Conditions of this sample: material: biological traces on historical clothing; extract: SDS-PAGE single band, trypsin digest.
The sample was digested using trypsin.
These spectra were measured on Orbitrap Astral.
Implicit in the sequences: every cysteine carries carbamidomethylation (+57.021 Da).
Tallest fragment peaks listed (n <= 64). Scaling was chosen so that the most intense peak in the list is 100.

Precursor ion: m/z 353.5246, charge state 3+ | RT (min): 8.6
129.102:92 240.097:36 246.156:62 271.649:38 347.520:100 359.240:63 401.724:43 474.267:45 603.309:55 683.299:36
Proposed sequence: QQAKEDLAR
Probability correct: 0.99
Other candidates: none found
Modifications: none; Chemical formula: C43H75N15O16; Intensity explained: 77%; Bond coverage: 5 of 8; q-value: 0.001
Identified fragments:
129.102 92 ?
240.097 36 b2-17
246.156 62 y2
271.649 38 ?
347.520 100 prec-18^3
359.240 63 y3
401.724 43 y7^2
474.267 45 y4
603.309 55 y5
683.299 36 b6-17